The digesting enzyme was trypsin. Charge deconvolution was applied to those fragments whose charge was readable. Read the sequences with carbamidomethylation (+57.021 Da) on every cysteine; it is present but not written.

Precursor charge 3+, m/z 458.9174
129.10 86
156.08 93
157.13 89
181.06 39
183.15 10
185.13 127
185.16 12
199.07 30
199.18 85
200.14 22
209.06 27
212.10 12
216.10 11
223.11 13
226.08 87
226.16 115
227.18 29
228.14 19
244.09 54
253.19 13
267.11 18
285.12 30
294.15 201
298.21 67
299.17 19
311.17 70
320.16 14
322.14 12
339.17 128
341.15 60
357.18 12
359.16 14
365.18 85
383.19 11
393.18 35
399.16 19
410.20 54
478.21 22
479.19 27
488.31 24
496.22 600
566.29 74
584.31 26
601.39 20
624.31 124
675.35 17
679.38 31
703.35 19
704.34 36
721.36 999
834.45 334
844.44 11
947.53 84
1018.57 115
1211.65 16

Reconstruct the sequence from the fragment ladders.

Neutral precursor mass: 1373.730 Da, from m/z 458.9174 at charge 3+.

Take water plus a proton (19.018) as the start and read the y series from the C-terminus:
y1 156.08: +137.06 = H
y2 285.12: +129.04 = E
y3 399.16: +114.04 = N
y4 496.22: +97.06 = P
y5 624.31: +128.09 = K
y6 721.36: +97.05 = P
y7 834.45: +113.09 = L/I
y8 947.53: +113.08 = L/I
y9 1018.57: +71.04 = A
Intact peptide (MH+) less the final y ion: 356.17 = a gap that this step does not resolve

b-ion ladder, read starting at the N-terminus, from a single proton (1.007):
b2 244.09: +243.08 = a mass that would fit D + Q, or E + N, or G + W
b3 357.18: +113.09 = L/I

These steps get as far as {243.08}LALLPKPNEH, leaving the gaps open. Read L as L or I.

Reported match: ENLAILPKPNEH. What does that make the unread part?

Gap 243.08 -> EN (243.086)
Peptide mass: 1373.730 Da (calculated).

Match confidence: near certain
Identified fragments: 156.08 = y1, 157.13 = LA-CO internal, 185.13 = LA internal, 200.14 = NL-CO internal, 212.10 = PN internal, 216.10 = a2, 226.08 = b2-H2O, 226.16 = PK internal, 228.14 = NL internal, 244.09 = b2, 267.11 = y2-H2O, 285.12 = y2, 298.21 = LAI internal, 299.17 = NLA internal, 339.17 = b3-H2O, 341.15 = PNE internal, 357.18 = b3, 399.16 = y3, 410.20 = b4-H2O, 478.21 = y4-H2O, 479.19 = y4-NH3, 496.22 = y4, 566.29 = PKPNE internal, 624.31 = y5, 703.35 = y6-H2O, 704.34 = y6-NH3, 721.36 = y6, 834.45 = y7, 947.53 = y8, 1018.57 = y9